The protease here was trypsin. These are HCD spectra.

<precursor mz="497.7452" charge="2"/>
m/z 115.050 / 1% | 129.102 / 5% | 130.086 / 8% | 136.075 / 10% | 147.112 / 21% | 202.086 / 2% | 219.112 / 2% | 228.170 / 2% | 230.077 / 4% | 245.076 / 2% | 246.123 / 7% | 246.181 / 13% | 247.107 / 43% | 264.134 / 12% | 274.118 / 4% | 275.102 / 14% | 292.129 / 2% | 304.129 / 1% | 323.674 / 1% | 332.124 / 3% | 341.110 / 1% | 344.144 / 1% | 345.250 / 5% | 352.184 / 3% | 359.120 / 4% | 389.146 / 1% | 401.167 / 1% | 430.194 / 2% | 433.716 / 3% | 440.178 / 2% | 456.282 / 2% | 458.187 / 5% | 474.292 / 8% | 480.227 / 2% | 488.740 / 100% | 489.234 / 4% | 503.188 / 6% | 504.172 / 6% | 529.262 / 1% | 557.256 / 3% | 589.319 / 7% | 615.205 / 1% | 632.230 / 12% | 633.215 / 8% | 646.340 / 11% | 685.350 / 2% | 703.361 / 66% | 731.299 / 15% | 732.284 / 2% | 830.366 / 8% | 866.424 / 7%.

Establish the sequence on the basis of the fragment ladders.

The precursor sits at m/z 497.7452 with charge 2+, so the neutral mass is 993.476 Da.

y series read C-terminus first; origin at water plus a proton (19.018):
y1 147.112: +128.094 = K
y2 246.181: +99.069 = V
y3 345.250: +99.069 = V
y4 474.292: +129.042 = E
y5 589.319: +115.027 = D
y6 646.340: +57.021 = G
y7 703.361: +57.021 = G
y8 866.424: +163.063 = Y
Beyond the last y ion, up to the whole peptide (MH+): 128.06 = Q

Answer: the peptide is QYGGDEVVK, with calculated mass 993.477 Da.

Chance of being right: 99%
Assignments: internal-GG (115.050), y(1)-H2O (129.102), y(1)-NH3 (130.086), Y immonium (136.075), y(1) (147.112), y(2)-H2O (228.170), internal-GGD (230.077), internal-DE (245.076), y(2) (246.181), a(2) (264.134), b(2)-H2O (274.118), b(2)-NH3 (275.102), b(2) (292.129), y(6)^2 (323.674), b(3)-NH3 (332.124), internal-DEV (344.144), y(3) (345.250), y(7)^2 (352.184), internal-GGDE (359.120), b(4)-NH3 (389.146), internal-GDEV (401.167), y(8)^2 (433.716), y(4)-H2O (456.282), y(4) (474.292), parent-H2O^2 (488.740), parent-NH3^2 (489.234), b(5)-H2O (503.188), b(5)-NH3 (504.172), y(5) (589.319), b(6)-H2O (632.230), b(6)-NH3 (633.215), y(6) (646.340), y(7)-H2O (685.350), y(7) (703.361), b(7)-H2O (731.299), b(7)-NH3 (732.284), b(8)-H2O (830.366), y(8) (866.424)